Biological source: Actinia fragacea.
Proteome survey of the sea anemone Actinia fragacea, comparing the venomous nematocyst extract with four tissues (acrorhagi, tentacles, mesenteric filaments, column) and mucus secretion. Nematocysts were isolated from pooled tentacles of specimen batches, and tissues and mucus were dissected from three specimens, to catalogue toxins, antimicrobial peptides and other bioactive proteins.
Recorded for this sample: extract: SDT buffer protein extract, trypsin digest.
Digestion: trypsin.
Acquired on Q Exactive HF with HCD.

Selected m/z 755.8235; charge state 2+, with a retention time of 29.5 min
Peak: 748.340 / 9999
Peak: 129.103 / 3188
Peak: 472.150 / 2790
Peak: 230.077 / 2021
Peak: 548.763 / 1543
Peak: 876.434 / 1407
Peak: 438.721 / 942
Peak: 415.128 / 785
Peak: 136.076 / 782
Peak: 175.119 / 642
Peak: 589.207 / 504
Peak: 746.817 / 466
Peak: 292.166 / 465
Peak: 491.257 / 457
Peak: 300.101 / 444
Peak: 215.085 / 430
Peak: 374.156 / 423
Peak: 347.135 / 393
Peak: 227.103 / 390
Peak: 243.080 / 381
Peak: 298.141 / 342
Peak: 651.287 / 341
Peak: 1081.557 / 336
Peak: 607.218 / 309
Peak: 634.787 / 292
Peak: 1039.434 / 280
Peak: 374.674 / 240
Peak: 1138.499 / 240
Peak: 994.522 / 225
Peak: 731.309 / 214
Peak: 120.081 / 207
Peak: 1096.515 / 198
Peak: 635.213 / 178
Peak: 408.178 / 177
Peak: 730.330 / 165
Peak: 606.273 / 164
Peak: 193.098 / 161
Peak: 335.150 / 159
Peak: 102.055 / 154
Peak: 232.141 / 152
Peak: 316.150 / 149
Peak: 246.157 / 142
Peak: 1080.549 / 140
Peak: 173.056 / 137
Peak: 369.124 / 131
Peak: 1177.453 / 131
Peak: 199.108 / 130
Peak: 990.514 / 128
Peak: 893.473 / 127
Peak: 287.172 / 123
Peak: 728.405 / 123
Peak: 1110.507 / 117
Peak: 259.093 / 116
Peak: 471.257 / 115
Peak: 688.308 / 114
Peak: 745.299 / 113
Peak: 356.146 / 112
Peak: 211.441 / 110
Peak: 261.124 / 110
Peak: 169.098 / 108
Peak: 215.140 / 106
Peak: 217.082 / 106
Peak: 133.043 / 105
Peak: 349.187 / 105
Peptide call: C[+39.9949]VGDGYKPC[+57.0215]GSTAR
Estimated probability: 0.75
Neutral mass: 1509.632 Da
Peak identities: 175.119 -> y1 +R, 246.157 -> y2 +A, 491.257 -> y5 +GST, 651.287 -> y6 +C[+57.0215], 748.340 -> y7 +P, 374.674 -> y7^2+, 876.434 -> y8 +K, 438.721 -> y8^2+, 1096.515 -> y10 +GY, 548.763 -> y10^2+, 606.273 -> y11^2+ +D, 634.787 -> y12^2+ +G, 243.080 -> b2 +C[+39.9949]V, 300.101 -> b3 +G, 415.128 -> b4 +D, 472.150 -> b5 +G, 635.213 -> b6 +Y, 730.330 -> y7-18, 731.309 -> y7-17, 745.299 -> b7-18, 215.085 -> a2, 607.218 -> a6, 746.817 -> p-18^2+, 173.056 -> internal GD, 230.077 -> internal GDG, 292.166 -> internal YK, 349.187 -> internal GYK, 133.043 -> C(cam) immonium, 136.076 -> Y immonium